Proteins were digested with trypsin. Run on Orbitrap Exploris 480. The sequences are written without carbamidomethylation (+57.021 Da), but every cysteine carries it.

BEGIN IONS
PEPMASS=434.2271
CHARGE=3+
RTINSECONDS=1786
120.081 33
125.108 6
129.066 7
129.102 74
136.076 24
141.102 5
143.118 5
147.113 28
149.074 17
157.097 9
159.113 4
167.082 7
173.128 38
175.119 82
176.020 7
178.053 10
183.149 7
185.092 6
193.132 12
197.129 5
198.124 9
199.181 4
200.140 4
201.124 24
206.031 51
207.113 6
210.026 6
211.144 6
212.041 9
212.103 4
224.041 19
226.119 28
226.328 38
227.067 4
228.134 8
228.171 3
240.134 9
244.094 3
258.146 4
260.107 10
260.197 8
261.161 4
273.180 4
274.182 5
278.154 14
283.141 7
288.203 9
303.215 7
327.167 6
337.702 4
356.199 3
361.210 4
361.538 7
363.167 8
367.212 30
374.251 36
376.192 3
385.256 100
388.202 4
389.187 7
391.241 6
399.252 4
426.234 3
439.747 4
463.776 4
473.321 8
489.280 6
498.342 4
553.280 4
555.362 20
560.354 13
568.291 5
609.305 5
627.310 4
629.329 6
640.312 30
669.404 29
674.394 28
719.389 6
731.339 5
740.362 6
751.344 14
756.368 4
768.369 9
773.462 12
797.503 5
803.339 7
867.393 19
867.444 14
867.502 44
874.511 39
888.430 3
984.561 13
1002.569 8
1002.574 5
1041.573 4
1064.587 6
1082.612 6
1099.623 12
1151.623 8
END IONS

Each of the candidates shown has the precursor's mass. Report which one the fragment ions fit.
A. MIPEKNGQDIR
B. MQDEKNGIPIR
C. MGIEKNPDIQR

Final answer: B, MQDEKNGIPIR.

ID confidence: 99%
Fragment matches:
175.119	y1
193.132	y3²⁺
260.107	b2
288.203	y2
385.256	y3
399.252	y7²⁺
463.776	y8²⁺
498.342	y4
555.362	y5
669.404	y6
797.503	y7
803.339	b7
1041.573	y9
1151.623	y10-H2O
Likely co-fragmented peptide: LSPQTVNSVAKR [z=3] - b2 201.124, y2 303.215, y3 374.251, b4 426.234, y4 473.321, y5 560.354, y6 674.394, y7 773.462, y8 874.511, y9 1002.569, y10 1099.623